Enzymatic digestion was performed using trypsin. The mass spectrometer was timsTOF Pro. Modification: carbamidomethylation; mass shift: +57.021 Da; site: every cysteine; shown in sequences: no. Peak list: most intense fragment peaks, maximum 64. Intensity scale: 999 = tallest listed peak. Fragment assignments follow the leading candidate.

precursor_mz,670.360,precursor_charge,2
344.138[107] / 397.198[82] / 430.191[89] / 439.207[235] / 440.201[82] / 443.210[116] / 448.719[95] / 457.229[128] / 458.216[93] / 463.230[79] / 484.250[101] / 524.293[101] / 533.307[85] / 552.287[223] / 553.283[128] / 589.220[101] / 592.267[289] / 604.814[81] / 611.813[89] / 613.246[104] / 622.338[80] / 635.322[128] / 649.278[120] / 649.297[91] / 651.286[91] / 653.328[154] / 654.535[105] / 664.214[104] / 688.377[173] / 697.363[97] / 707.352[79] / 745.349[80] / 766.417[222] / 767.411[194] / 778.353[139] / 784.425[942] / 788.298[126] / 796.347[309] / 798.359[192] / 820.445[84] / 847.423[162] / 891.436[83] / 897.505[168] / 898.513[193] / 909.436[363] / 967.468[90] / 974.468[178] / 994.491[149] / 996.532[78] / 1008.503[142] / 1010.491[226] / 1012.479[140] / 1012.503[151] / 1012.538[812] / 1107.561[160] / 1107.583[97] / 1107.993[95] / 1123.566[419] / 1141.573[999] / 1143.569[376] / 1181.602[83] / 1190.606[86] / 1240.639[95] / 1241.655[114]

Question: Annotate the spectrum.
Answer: 784.43 = y7, 897.51 = y8, 1012.54 = y9, 1141.57 = y10, 1240.64 = y11, 443.21 = b4, 847.42 = b8, 994.49 = b9, 1107.58 = b10, 604.81 = b11++, 766.42 = y7-H2O, 1123.57 = y10-H2O, 611.81 = y11-H2O++, 1190.61 = b11-H2O, 439.21 = int(PHGF), 457.23 = int(VEDL), 552.29 = int(PHGFL), 898.51 = y8 isotope

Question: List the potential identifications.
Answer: VVEDLPHGFLTL - confident

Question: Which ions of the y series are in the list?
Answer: y7, y8, y9, y10 and y11.

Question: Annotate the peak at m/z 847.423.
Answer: The signal at m/z 847.423 is annotated b8: the first 8 residues (VVEDLPHG), charge 1+.

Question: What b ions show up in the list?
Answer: b4, b8, b9, b10 and b11.